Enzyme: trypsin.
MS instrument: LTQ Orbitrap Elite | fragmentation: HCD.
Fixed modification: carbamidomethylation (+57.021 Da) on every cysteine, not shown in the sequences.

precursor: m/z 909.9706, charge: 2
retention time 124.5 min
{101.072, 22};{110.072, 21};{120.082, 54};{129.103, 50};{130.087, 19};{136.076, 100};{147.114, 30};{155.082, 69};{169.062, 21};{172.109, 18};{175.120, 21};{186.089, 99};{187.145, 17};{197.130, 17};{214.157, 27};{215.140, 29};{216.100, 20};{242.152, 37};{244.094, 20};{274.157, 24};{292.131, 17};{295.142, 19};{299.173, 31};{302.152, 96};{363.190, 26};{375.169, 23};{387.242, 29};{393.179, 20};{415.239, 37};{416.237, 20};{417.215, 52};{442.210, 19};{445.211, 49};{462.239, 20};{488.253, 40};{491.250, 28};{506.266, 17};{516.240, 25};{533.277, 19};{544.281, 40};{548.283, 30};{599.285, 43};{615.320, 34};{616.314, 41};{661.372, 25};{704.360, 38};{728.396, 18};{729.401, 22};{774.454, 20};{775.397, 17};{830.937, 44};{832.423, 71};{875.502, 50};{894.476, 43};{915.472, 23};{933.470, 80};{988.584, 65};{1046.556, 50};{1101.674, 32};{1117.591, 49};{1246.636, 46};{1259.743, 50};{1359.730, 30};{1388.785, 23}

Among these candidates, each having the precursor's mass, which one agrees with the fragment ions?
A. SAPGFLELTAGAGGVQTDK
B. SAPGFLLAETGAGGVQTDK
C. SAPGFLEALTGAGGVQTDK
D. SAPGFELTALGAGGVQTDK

C, sequence SAPGFLEALTGAGGVQTDK. Tally of matched b and y ions: 10 for A, 10 for B, 12 for C and 9 for D.

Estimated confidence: 99%
Peaks accounted for: immonium Q (101.07) | immonium F (120.08) | y1-H2O (129.10) | y1-NH3 (130.09) | y1 (147.11) | internal GAG (186.09) | b4-H2O (295.14) | internal PGF (302.15) | y3 (363.19) | internal PGFL (415.24) | b5-H2O (442.21) | y4 (491.25) | internal PGFLE (544.28) | internal PGFLEA (615.32) | y7 (704.36) | y8 (775.40) | y17^2+ (830.94) | y9 (832.42) | y10 (933.47) | y11 (1046.56) | y12 (1117.59) | y13 (1246.64) | y14 (1359.73)